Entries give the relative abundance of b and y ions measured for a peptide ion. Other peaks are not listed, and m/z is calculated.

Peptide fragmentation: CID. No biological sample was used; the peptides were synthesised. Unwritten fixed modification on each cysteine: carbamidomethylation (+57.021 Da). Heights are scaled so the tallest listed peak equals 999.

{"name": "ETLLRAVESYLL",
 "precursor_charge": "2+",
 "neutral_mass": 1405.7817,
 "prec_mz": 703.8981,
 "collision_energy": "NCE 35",
 "peak_list": {"1277.746": [3, "y11"], "1275.694": [26, "b11"], "1176.699": [5, "y10"], "1162.610": [214, "b10"], "1063.615": [6, "y9"], "999.547": [61, "b9"], "950.531": [16, "y8"], "912.515": [105, "b8"], "783.472": [74, "b7"], "723.392": [5, "y6"], "684.404": [55, "b6"], "639.377": [42, "y11²⁺"], "638.351": [999, "b11²⁺"], "624.324": [246, "y5"], "613.367": [45, "b5"], "588.853": [87, "y10²⁺"], "581.809": [255, "b10²⁺"], "532.311": [16, "y9²⁺"], "500.277": [17, "b9²⁺"], "495.281": [26, "y4"], "457.266": [20, "b4"], "408.249": [23, "y3"], "392.240": [10, "b7²⁺"], "344.182": [7, "b3"], "342.706": [5, "b6²⁺"], "245.186": [73, "y2"], "231.098": [10, "b2"]}}

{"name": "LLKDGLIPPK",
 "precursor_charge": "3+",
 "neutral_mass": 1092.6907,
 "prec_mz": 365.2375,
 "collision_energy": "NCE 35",
 "peak_list": {"850.540": [1, "b8"], "753.487": [28, "b7"], "739.435": [3, "y7"], "640.403": [284, "b6"], "624.408": [1, "y6"], "567.386": [1, "y5"], "527.319": [28, "b5"], "490.811": [132, "y9²⁺"], "474.300": [5, "b9²⁺"], "470.297": [4, "b4"], "454.302": [68, "y4"], "434.269": [202, "y8²⁺"], "425.773": [18, "b8²⁺"], "377.247": [135, "b7²⁺"], "370.221": [1, "y7²⁺"], "355.270": [34, "b3"], "341.218": [999, "y3"], "320.705": [54, "b6²⁺"], "312.708": [1, "y6²⁺"], "284.197": [5, "y5²⁺"], "264.163": [1, "b5²⁺"], "244.166": [19, "y2"], "227.655": [91, "y4²⁺"], "227.175": [91, "b2"], "178.139": [1, "b3²⁺"], "171.113": [85, "y3²⁺"], "147.113": [15, "y1"], "122.586": [1, "y2²⁺"]}}

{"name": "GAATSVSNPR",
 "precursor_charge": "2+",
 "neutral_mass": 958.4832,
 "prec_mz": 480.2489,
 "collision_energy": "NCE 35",
 "peak_list": {"831.432": [43, "y8"], "785.379": [12, "b9"], "760.395": [206, "y7"], "688.326": [337, "b8"], "659.347": [526, "y6"], "574.283": [195, "b7"], "572.315": [473, "y5"], "487.251": [61, "b6"], "473.247": [999, "y4"], "416.220": [266, "y8²⁺"], "388.183": [188, "b5"], "386.215": [423, "y3"], "380.701": [155, "y7²⁺"], "330.177": [9, "y6²⁺"], "301.151": [259, "b4"], "272.172": [649, "y2"], "200.103": [75, "b3"], "175.119": [26, "y1"]}}

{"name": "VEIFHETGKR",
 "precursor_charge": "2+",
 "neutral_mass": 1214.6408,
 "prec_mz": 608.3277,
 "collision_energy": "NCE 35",
 "peak_list": {"1116.580": [8, "y9"], "1041.536": [204, "b9"], "987.537": [160, "y8"], "913.441": [32, "b8"], "874.453": [455, "y7"], "856.420": [68, "b7"], "755.372": [250, "b6"], "727.385": [780, "y6"], "626.330": [125, "b5"], "590.326": [950, "y5"], "558.793": [147, "y9²⁺"], "521.272": [40, "b9²⁺"], "494.272": [999, "y8²⁺"], "489.271": [57, "b4"], "461.283": [398, "y4"], "457.224": [10, "b8²⁺"], "437.730": [219, "y7²⁺"], "428.714": [24, "b7²⁺"], "378.190": [8, "b6²⁺"], "364.196": [196, "y6²⁺"], "360.235": [75, "y3"], "342.202": [159, "b3"], "303.214": [19, "y2"], "295.666": [6, "y5²⁺"], "229.118": [254, "b2"], "175.119": [52, "y1"]}}

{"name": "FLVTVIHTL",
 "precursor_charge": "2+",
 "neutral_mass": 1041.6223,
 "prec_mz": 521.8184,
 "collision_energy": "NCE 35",
 "peak_list": {"911.535": [31, "b8"], "895.561": [17, "y8"], "810.487": [82, "b7"], "782.477": [999, "y7"], "683.409": [701, "y6"], "673.428": [60, "b6"], "582.361": [168, "y5"], "560.344": [238, "b5"], "483.293": [544, "y4"], "461.276": [106, "b4"], "456.271": [105, "b8²⁺"], "448.284": [7, "y8²⁺"], "405.747": [6, "b7²⁺"], "391.742": [55, "y7²⁺"], "370.208": [135, "y3"], "360.228": [227, "b3"], "342.208": [2, "y6²⁺"], "261.160": [651, "b2"], "242.150": [2, "y4²⁺"], "233.150": [526, "y2"]}}

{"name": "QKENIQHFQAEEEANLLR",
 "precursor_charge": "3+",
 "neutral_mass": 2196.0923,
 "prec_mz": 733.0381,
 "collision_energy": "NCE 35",
 "peak_list": {"1482.697": [2, "b12"], "1456.718": [15, "y12"], "1319.659": [150, "y11"], "1224.612": [12, "b10"], "1172.591": [293, "y10"], "1153.575": [9, "b9"], "1044.532": [902, "y9"], "1035.024": [18, "y17²⁺"], "1025.516": [51, "b8"], "1011.998": [159, "b17²⁺"], "973.495": [683, "y8"], "970.977": [964, "y16²⁺"], "955.456": [112, "b16²⁺"], "906.455": [420, "y15²⁺"], "878.448": [52, "b7"], "849.434": [184, "y14²⁺"], "844.452": [757, "y7"], "841.892": [19, "b14²⁺"], "806.374": [101, "b13²⁺"], "792.892": [192, "y13²⁺"], "741.389": [18, "b6"], "728.863": [69, "y12²⁺"], "715.410": [999, "y6"], "677.331": [132, "b11²⁺"], "660.333": [483, "y11²⁺"], "613.330": [156, "b5"], "612.810": [156, "b10²⁺"], "586.367": [670, "y5"], "577.291": [127, "b9²⁺"], "522.770": [43, "y9²⁺"], "515.330": [384, "y4"], "513.262": [147, "b8²⁺"], "500.246": [13, "b4"], "487.251": [46, "y8²⁺"], "439.728": [43, "b7²⁺"], "422.730": [59, "y7²⁺"], "401.287": [128, "y3"], "386.203": [28, "b3"], "371.198": [22, "b6²⁺"], "358.208": [11, "y6²⁺"], "288.203": [138, "y2"], "258.169": [18, "y4²⁺"], "257.161": [28, "b2"], "250.627": [9, "b4²⁺"]}}

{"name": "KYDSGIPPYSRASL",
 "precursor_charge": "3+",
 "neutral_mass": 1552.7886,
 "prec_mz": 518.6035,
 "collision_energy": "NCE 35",
 "peak_list": {"1021.499": [1, "b9"], "1003.557": [1, "y9"], "890.473": [18, "y8"], "858.436": [1, "b8"], "793.420": [75, "y7"], "761.383": [5, "b7"], "711.854": [46, "b13²⁺"], "696.367": [13, "y6"], "668.338": [9, "b12²⁺"], "664.330": [615, "b6"], "632.820": [6, "b11²⁺"], "631.822": [1, "y12²⁺"], "574.309": [1, "y11²⁺"], "554.769": [4, "b10²⁺"], "551.246": [20, "b5"], "533.304": [19, "y5"], "511.253": [8, "b9²⁺"], "502.282": [8, "y9²⁺"], "494.225": [2, "b4"], "446.272": [487, "y4"], "445.740": [999, "y8²⁺"], "429.721": [22, "b8²⁺"], "407.193": [2, "b3"], "397.214": [12, "y7²⁺"], "381.195": [67, "b7²⁺"], "348.687": [1, "y6²⁺"], "332.669": [8, "b6²⁺"], "292.166": [1, "b2"], "290.171": [1, "y3"], "276.127": [1, "b5²⁺"], "267.156": [1, "y5²⁺"], "223.640": [1, "y4²⁺"], "219.134": [2, "y2"], "204.100": [1, "b3²⁺"]}}

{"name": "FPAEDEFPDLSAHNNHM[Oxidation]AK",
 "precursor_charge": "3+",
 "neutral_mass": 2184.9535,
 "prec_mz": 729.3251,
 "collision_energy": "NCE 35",
 "peak_list": {"1684.724": [1, "b15"], "1497.690": [2, "y13"], "1350.622": [18, "y12"], "1319.579": [17, "b12"], "1253.569": [2, "y11"], "1248.542": [2, "b11"], "1161.510": [20, "b10"], "1138.542": [29, "y10"], "1048.426": [280, "b9"], "1020.431": [134, "b18²⁺"], "984.913": [29, "b17²⁺"], "971.423": [999, "y17²⁺"], "938.426": [49, "y8"], "935.905": [375, "y16²⁺"], "933.399": [35, "b8"], "911.395": [43, "b16²⁺"], "871.384": [527, "y15²⁺"], "867.389": [82, "y7"], "842.866": [47, "b15²⁺"], "836.346": [60, "b7"], "813.870": [194, "y14²⁺"], "785.844": [32, "b14²⁺"], "749.349": [136, "y13²⁺"], "689.278": [124, "b6"], "675.815": [242, "y12²⁺"], "627.288": [20, "y11²⁺"], "616.287": [68, "y5"], "569.775": [319, "y10²⁺"], "560.235": [124, "b5"], "513.233": [61, "y9²⁺"], "502.244": [37, "y4"], "469.717": [16, "y8²⁺"], "445.208": [70, "b4"], "434.198": [44, "y7²⁺"], "365.185": [14, "y3"], "316.166": [45, "b3"], "245.128": [62, "b2"], "218.150": [7, "y2"]}}

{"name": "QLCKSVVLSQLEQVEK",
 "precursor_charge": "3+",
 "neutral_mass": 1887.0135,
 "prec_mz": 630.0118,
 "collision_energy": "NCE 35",
 "peak_list": {"1513.804": [3, "b13"], "1256.703": [4, "b11"], "1172.652": [27, "y10"], "1143.619": [11, "b10"], "1073.584": [90, "y9"], "1015.560": [143, "b9"], "960.500": [358, "y8"], "928.528": [168, "b8"], "880.485": [106, "y15²⁺"], "873.468": [226, "y7"], "871.461": [999, "b15²⁺"], "823.943": [495, "y14²⁺"], "815.444": [276, "b7"], "806.940": [436, "b14²⁺"], "757.406": [461, "b13²⁺"], "745.409": [539, "y6"], "743.927": [98, "y13²⁺"], "716.376": [239, "b6"], "693.376": [419, "b12²⁺"], "679.880": [117, "y12²⁺"], "636.364": [61, "y11²⁺"], "632.325": [49, "y5"], "617.308": [627, "b5"], "586.830": [475, "y10²⁺"], "572.313": [520, "b10²⁺"], "537.295": [281, "y9²⁺"], "530.276": [137, "b4"], "508.284": [271, "b9²⁺"], "503.282": [273, "y4"], "480.753": [244, "y8²⁺"], "464.768": [205, "b8²⁺"], "437.237": [111, "y7²⁺"], "408.226": [92, "b7²⁺"], "402.181": [74, "b3"], "375.224": [156, "y3"], "373.208": [94, "y6²⁺"], "309.157": [23, "b5²⁺"], "276.155": [122, "y2"], "252.145": [13, "y4²⁺"], "242.150": [97, "b2"]}}

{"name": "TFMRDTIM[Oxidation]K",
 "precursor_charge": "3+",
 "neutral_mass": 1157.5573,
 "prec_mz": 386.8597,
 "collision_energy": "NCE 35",
 "peak_list": {"865.424": [2, "b7"], "779.408": [1, "y6"], "752.340": [2, "b6"], "651.292": [3, "b5"], "623.307": [4, "y5"], "536.265": [9, "b4"], "529.262": [323, "y8²⁺"], "508.280": [14, "y4"], "455.728": [999, "y7²⁺"], "433.215": [6, "b7²⁺"], "407.232": [21, "y3"], "390.208": [1, "y6²⁺"], "380.164": [40, "b3"], "326.150": [15, "b5²⁺"], "312.157": [21, "y5²⁺"], "294.148": [25, "y2"], "268.636": [14, "b4²⁺"], "249.123": [148, "b2"], "204.120": [5, "y3²⁺"], "147.113": [15, "y1"]}}